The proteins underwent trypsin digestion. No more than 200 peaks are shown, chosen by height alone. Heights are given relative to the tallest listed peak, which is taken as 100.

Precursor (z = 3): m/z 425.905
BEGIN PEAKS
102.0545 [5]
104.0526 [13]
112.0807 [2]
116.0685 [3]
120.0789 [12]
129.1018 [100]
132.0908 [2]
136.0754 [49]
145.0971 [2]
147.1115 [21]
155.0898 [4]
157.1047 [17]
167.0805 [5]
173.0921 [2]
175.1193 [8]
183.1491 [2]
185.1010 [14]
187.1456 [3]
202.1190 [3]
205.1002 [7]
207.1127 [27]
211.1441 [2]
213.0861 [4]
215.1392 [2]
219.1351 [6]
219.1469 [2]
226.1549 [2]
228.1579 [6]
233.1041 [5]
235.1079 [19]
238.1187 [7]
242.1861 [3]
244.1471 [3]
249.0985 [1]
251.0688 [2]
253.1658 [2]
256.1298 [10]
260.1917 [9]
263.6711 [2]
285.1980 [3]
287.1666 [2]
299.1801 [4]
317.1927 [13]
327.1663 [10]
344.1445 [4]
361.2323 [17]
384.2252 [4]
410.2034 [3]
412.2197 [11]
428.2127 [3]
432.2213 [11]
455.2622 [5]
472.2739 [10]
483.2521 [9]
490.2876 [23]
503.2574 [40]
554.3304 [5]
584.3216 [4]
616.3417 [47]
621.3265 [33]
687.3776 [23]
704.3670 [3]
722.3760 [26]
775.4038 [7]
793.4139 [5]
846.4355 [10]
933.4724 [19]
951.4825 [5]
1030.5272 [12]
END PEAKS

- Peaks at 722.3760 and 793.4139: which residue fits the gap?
  The gap equals 71.0379 and corresponds to alanine (A), which has a residue mass of 71.0371.

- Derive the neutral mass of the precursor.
  The calculation (m/z − 1.00728) × 3 returns 1274.693 Da.

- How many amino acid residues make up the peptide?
  Its length is 12 residues.

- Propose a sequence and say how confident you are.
  VKPSAATMETLK (confidence 99%)

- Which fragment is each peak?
  147.1115: y1, 490.2876: y4, 621.3265: y5, 722.3760: y6, 793.4139: y7, 951.4825: y9, 554.3304: b6, 129.1018: y1-H2O, 242.1861: y2-H2O, 472.2739: y4-H2O, 704.3670: y6-H2O, 775.4038: y7-H2O, 846.4355: y8-H2O, 933.4724: y9-H2O, 1030.5272: y10-H2O, 211.1441: b2-NH3, 238.1187: int(PSA-H2O), 256.1298: int(PSA), 327.1663: int(PSAA), 384.2252: int(KPSA), 428.2127: int(PSAAT), 102.0545: imm. E, 104.0526: imm. M

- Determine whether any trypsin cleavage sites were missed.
  None.

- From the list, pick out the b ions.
  b6.